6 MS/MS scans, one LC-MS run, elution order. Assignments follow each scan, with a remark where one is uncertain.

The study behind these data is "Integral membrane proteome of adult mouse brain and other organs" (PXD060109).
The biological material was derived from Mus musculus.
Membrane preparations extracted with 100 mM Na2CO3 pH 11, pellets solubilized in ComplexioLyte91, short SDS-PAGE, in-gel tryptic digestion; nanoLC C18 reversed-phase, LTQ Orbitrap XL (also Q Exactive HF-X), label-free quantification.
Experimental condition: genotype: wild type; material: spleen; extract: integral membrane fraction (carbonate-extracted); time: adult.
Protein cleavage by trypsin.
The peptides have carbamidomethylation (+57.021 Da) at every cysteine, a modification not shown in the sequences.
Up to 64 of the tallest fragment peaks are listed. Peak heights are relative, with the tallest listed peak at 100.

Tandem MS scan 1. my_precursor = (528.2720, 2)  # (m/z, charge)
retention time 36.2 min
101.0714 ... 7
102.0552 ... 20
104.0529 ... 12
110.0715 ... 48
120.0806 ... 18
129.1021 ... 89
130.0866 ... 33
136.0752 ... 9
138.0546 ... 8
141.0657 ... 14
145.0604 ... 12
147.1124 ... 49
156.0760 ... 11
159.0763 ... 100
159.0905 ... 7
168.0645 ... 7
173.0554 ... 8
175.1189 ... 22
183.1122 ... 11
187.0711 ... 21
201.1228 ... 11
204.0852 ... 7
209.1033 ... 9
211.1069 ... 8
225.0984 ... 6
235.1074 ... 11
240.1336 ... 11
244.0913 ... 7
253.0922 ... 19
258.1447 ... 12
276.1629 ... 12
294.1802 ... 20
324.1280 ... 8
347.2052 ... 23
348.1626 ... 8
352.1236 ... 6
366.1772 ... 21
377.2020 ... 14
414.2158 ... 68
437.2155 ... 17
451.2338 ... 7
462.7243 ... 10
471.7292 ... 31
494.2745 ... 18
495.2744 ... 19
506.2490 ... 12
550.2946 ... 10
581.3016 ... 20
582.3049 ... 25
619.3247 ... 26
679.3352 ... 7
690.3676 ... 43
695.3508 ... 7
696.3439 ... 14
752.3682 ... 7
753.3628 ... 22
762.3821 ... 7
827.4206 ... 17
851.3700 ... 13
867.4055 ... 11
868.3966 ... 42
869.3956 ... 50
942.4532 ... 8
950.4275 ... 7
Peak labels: {"102.06": "E immonium", "110.07": "H immonium", "129.10": "y1-H2O", "130.09": "y1-NH3", "147.11": "y1", "201.12": "a2", "211.11": "b2-H2O", "258.14": "y2-H2O", "324.13": "internal DHA", "348.16": "b3-H2O", "366.18": "b3", "377.20": "y3", "414.22": "y7 2+", "437.22": "b4", "462.72": "y8-H2O 2+", "471.73": "y8 2+", "506.25": "y4", "550.29": "b5", "619.32": "y5", "679.34": "b6", "690.37": "y6", "762.38": "b7-H2O", "827.42": "y7", "942.45": "y8"}
Putative peptide: IDHAIETEK
Confidence in the match: 99%
Next best: none found
Elemental formula: C45H74N12O17; Theoretical neutral mass: 1054.5295 Da; Mass error: -0.0 ppm; Bond coverage: 7 of 8

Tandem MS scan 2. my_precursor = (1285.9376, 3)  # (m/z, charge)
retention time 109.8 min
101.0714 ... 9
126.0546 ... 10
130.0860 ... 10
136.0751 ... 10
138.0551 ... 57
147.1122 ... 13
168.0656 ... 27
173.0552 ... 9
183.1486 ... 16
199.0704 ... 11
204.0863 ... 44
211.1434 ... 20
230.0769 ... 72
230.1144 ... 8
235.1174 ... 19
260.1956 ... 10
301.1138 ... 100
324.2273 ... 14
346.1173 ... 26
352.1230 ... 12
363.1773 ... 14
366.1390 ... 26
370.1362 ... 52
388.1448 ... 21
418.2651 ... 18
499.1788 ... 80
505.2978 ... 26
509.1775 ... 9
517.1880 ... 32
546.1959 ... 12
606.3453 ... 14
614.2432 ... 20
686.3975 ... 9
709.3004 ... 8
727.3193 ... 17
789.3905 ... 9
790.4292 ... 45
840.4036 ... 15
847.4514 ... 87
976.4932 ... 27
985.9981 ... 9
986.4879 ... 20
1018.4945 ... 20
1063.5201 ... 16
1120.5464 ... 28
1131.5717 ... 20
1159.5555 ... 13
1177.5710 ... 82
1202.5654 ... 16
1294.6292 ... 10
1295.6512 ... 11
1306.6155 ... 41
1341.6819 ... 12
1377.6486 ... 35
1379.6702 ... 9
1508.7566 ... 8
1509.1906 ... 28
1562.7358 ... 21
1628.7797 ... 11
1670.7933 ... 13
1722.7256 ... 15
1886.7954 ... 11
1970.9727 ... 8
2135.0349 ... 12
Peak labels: {"101.07": "Q immonium", "130.09": "y1-NH3", "136.08": "Y immonium", "147.11": "y1", "173.06": "b2", "183.15": "internal PL-CO", "211.14": "internal PL", "230.08": "b3", "230.11": "internal TQ", "235.12": "internal PH", "260.20": "y2", "301.11": "b4", "324.23": "internal PLL", "346.12": "internal CGQ", "363.18": "internal PHQ", "370.14": "b5-H2O", "388.14": "b5", "418.27": "y4", "499.18": "b6-H2O", "505.30": "y5", "509.18": "internal YCGQ", "517.19": "b6", "606.35": "y6", "614.24": "b7", "686.40": "internal PLLPHQ", "727.32": "b8", "790.43": "y8", "840.40": "b9", "847.45": "y9", "976.49": "y10", "986.00": "b19 2+", "1063.52": "y11", "1120.55": "y12", "1159.56": "y13-H2O", "1177.57": "y13", "1202.57": "b12", "1306.62": "y14", "1377.65": "y15", "1562.74": "y17", "1628.78": "b16", "1970.97": "b19"}
Putative peptide: [+27.9949]-SGGASEPLLPHQPSLETQLYCGQAEGGSEGPSTSGTLK
Confidence in the match: 90%
Next best: none found
Elemental formula: C162H255N45O62S; Theoretical neutral mass: 3854.7905 Da; Mass error: +0.1 ppm; Bond coverage: 25 of 37

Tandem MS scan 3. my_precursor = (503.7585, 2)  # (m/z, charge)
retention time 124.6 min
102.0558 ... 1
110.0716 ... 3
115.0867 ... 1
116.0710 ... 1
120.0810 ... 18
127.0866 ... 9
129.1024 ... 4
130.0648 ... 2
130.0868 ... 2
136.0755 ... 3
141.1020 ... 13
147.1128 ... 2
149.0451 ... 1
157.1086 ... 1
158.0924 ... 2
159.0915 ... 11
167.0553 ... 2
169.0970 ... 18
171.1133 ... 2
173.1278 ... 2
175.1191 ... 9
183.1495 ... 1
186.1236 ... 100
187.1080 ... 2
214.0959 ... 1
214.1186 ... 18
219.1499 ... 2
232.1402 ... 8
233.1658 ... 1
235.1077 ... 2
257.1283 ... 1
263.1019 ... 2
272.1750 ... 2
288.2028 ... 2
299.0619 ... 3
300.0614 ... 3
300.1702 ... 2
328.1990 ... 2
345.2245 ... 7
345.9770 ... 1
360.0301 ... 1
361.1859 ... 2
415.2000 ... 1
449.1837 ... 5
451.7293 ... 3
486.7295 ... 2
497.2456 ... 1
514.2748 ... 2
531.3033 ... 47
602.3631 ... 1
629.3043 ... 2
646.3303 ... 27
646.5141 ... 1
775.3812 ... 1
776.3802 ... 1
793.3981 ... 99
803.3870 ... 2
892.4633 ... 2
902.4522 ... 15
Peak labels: {"120.08": "F immonium", "157.11": "y1-H2O", "158.09": "y1-NH3", "159.09": "W immonium", "171.11": "internal LG", "175.12": "y1", "186.12": "a2", "214.12": "b2", "232.14": "y2", "235.11": "internal FD-CO", "263.10": "internal FD", "272.18": "internal WL-CO", "300.17": "internal WL", "328.20": "y3-NH3", "345.22": "y3", "361.19": "b3", "415.20": "internal DWL", "449.18": "internal FDW", "514.27": "y4-NH3", "531.30": "y4", "629.30": "y5-NH3", "646.33": "y5", "775.38": "b6", "793.40": "y6", "892.46": "y7"}
Putative peptide: NVFDWLGR
Confidence in the match: 99%
Next best: none found
Elemental formula: C47H67N13O12; Theoretical neutral mass: 1005.5032 Da; Mass error: -0.8 ppm; Bond coverage: 7 of 7

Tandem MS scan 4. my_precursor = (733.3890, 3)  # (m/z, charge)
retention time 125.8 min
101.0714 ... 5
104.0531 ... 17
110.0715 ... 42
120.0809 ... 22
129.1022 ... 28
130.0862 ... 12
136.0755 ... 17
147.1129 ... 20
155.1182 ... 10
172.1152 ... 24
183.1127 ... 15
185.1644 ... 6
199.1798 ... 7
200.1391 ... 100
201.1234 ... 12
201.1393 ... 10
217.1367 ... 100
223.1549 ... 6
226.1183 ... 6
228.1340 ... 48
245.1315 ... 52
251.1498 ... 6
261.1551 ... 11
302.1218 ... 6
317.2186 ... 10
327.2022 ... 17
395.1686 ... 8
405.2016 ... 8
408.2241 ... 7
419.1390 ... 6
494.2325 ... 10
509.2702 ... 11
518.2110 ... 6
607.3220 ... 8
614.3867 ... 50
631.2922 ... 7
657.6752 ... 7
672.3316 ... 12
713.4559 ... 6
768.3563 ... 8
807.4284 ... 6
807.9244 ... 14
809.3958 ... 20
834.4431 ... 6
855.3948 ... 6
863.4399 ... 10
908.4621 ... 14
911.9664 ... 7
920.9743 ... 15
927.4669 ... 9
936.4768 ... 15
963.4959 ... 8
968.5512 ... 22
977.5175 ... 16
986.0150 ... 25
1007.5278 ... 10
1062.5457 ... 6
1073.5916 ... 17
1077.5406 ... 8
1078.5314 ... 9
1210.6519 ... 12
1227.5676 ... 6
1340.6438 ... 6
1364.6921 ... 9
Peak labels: {"101.07": "Q immonium", "110.07": "H immonium", "120.08": "F immonium", "129.10": "y1-H2O", "130.09": "y1-NH3", "136.08": "Y immonium", "147.11": "y1", "200.14": "a2", "228.13": "b2", "261.16": "y2", "327.20": "b3", "395.17": "internal EQH", "405.20": "y6 2+", "408.22": "y3", "494.23": "internal VEQH", "509.27": "y4", "672.33": "y5", "807.43": "y13 2+", "807.92": "y13 2+ M+1", "809.40": "y6", "834.44": "b7", "908.46": "y7", "927.47": "y15-NH3 2+", "1007.53": "y8", "1077.54": "b9"}
Putative peptide: NLVEQHIQDIVVHYTFNK isolated at M+1
Confidence in the match: 90%
Next best: none found
Elemental formula: C100H153N27O29; Theoretical neutral mass: 2196.1328 Da; Bond coverage: 13 of 17

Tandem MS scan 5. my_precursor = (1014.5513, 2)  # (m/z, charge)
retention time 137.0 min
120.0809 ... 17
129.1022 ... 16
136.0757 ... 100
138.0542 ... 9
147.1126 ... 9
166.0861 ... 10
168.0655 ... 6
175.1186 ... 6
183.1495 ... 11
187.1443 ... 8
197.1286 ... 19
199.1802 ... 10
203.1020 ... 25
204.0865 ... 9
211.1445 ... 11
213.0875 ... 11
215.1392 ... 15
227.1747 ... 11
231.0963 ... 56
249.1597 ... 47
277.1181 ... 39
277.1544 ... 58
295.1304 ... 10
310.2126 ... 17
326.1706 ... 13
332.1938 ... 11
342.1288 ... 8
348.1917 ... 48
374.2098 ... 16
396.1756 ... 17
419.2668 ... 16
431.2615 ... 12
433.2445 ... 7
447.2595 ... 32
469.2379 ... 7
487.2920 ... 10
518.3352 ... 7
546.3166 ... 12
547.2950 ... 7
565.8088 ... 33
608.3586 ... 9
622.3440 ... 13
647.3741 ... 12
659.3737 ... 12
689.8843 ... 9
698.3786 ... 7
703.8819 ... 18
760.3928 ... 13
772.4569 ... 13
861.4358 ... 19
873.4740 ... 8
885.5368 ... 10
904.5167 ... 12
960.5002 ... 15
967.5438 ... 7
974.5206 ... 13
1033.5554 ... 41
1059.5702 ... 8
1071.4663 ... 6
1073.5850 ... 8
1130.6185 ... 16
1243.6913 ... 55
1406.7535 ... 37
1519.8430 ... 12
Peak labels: {"120.08": "F immonium", "136.08": "Y immonium", "166.09": "y1", "183.15": "internal PI-CO", "187.14": "internal IT-CO", "197.13": "internal IT-H2O", "199.18": "internal II-CO", "203.10": "internal TE-CO", "211.14": "internal PI", "213.09": "internal TE-H2O", "215.14": "internal IT", "227.17": "internal II", "231.10": "internal TE", "249.16": "a2", "277.12": "y2-H2O", "277.15": "b2", "295.13": "y2", "348.19": "b3", "374.21": "internal PIY", "396.18": "y3", "419.27": "a4", "433.24": "internal YAVV", "447.26": "b4", "487.29": "internal PIYI", "565.81": "b10 2+", "622.34": "y5", "647.37": "b6", "703.88": "b12 2+", "904.52": "b8", "1033.56": "b9", "1130.62": "b10", "1243.69": "b11", "1406.75": "b12", "1519.84": "b13"}
Putative peptide: LYAVVTKEEPIYIITEF
Confidence in the match: 99%
Next best: none found
Elemental formula: C98H150N18O28; Theoretical neutral mass: 2027.0867 Da; Mass error: +0.7 ppm; Bond coverage: 13 of 16

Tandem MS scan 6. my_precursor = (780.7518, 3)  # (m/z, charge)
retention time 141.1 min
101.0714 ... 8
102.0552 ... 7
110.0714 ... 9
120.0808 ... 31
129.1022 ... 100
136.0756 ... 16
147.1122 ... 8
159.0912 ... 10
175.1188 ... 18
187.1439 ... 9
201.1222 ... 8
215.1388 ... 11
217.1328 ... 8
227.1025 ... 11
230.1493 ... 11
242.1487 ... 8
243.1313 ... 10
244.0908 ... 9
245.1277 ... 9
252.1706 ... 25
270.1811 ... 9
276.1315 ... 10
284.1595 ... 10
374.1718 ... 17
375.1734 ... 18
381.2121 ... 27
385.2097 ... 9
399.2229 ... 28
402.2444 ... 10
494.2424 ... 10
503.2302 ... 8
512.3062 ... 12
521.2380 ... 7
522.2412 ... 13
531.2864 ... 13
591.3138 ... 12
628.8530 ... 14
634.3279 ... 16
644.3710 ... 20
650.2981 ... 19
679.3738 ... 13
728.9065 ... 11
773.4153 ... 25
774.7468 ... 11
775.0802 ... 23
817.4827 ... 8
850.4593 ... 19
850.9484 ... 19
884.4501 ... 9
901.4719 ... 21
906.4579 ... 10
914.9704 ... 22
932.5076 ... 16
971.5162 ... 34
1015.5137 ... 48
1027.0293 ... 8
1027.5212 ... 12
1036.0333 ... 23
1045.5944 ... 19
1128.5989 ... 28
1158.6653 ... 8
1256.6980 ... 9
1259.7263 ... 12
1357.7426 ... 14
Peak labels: {"101.07": "Q immonium", "102.06": "E immonium", "175.12": "y1", "201.12": "internal VT", "215.14": "internal EL-CO", "230.15": "internal TK", "243.13": "internal EL", "244.09": "internal EN", "252.17": "b2-H2O", "270.18": "b2", "381.21": "b3-H2O", "399.22": "b3", "402.24": "y3", "512.31": "b4", "531.29": "y4", "628.85": "y10 2+", "644.37": "y5", "679.37": "y11 2+", "728.91": "y12 2+", "773.42": "y6", "774.75": "precursor-H2O 3+", "775.08": "precursor-NH3 3+", "850.46": "y14 2+", "901.47": "y7", "906.46": "y15-NH3 2+", "914.97": "y15 2+", "971.52": "y16 2+", "1015.51": "y8", "1027.03": "b17 2+", "1027.52": "y17-NH3 2+", "1036.03": "y17 2+", "1128.60": "y9", "1256.70": "y10", "1357.74": "y11"}
Putative peptide: [+27.9949]-IKELENEVTKLNQELENLR
Confidence in the match: 60%
Next best: IK[+27.9949]ELENEVTKLNQELENLR [25%]